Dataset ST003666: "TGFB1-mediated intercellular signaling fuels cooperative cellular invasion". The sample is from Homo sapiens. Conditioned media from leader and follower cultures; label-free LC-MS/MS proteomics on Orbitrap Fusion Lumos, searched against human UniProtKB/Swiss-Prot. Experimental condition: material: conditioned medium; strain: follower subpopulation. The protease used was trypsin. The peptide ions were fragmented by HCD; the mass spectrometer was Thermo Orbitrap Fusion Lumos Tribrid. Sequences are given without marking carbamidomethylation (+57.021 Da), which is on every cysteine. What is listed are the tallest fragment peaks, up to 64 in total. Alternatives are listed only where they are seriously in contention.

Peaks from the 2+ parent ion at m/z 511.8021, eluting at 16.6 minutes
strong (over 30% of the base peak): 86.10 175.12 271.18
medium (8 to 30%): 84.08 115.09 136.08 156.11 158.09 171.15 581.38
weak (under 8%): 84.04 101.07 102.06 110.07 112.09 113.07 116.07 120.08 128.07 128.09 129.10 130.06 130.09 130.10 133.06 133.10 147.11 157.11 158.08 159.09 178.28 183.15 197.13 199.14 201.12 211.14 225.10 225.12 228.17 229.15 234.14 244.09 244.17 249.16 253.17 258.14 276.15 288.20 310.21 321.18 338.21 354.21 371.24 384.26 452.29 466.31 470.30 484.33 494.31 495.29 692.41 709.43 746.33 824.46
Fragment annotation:
175.12 y1
86.10 imm(L/I)
158.09 y1-NH3
171.15 a2
581.38 y5
112.09 imm(R-NH3)
197.13 int. PV
310.21 int. LPV
84.04 imm(Q-NH3)
824.46 y7
199.14 b2
709.43 y6
354.21 y3-NH3
371.24 y3
157.11 y1-H2O
183.15 int. PL-CO
692.41 y6-NH3
244.09 int. DQ
101.07 imm(Q)
211.14 int. PL
484.33 y4
466.31 y4-H2O
Plausible peptides:
* VVDQPLPVR, 99%
Modified residues: none
Formula: C46H79N13O13
Precursor error: -2.3 ppm
Explained intensity: 55%
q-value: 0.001
Protein's organism: Homo sapiens
Precursor neutral mass: 1021.590 Da
Peptide ends: one end was not made by the enzyme
Residues whose order the peaks leave open: P7-V8